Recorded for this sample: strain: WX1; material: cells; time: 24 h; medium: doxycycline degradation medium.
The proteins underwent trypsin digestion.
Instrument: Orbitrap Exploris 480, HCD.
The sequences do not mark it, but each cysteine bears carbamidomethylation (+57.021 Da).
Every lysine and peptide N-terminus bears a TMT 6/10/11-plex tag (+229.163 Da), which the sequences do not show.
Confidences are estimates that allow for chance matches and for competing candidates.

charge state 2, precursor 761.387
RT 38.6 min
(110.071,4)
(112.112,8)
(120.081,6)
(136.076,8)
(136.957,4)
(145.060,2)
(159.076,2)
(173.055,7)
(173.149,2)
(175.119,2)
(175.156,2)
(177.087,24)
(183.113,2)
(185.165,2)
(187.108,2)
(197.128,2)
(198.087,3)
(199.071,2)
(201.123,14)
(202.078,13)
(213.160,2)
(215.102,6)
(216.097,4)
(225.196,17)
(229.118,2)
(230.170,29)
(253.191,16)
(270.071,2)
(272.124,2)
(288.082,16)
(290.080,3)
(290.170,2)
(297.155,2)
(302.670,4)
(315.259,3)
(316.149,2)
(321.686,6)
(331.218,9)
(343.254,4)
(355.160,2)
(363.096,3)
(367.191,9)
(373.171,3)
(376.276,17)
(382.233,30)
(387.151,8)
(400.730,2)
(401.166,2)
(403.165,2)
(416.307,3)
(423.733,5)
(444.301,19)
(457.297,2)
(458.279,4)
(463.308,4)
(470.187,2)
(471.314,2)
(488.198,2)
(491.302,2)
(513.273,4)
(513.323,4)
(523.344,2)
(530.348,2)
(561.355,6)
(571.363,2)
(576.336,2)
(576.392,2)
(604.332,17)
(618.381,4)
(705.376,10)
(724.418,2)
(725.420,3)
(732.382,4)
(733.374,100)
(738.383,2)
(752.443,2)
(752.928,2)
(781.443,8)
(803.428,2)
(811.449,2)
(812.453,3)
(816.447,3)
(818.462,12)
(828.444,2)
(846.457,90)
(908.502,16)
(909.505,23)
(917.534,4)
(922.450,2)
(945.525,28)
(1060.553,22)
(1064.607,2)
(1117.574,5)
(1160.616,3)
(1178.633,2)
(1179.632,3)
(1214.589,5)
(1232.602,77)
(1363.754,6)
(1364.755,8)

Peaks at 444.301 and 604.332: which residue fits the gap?
The distance between the peaks is 160.031, which fits the residue mass of cysteine (C) with carbamidomethylation, 160.031.

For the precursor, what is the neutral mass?
It is 1520.759 Da, since (m/z − 1.00728) × 2 gives that value.

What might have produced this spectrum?
TICELVDGDISA
Match probability: 99%
Also possible: n/a

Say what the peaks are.
mz,ion
145.060,internal-DG-CO
159.076,y2-H2O
173.055,internal-DG
177.087,y2
183.113,internal-IS-H2O
185.165,internal-LV-CO
187.108,internal-VD-CO
201.123,internal-IS
213.160,internal-LV
215.102,internal-VD
229.118,internal-DI
230.170,intact tag
272.124,internal-VDG
288.082,internal-DGD
290.080,internal-CE
290.170,y3
316.149,internal-DIS
331.218,b1
373.171,internal-GDIS
387.151,internal-VDGD
401.166,internal-DGDI
403.165,internal-ICE
416.307,a2
444.301,b2
576.336,a3
604.332,b3
705.376,a4
733.374,b4
818.462,a5
828.444,b5-H2O
846.457,b5
917.534,a6
945.525,b6
1060.553,b7
1117.574,b8
1214.589,b9-H2O
1232.602,b9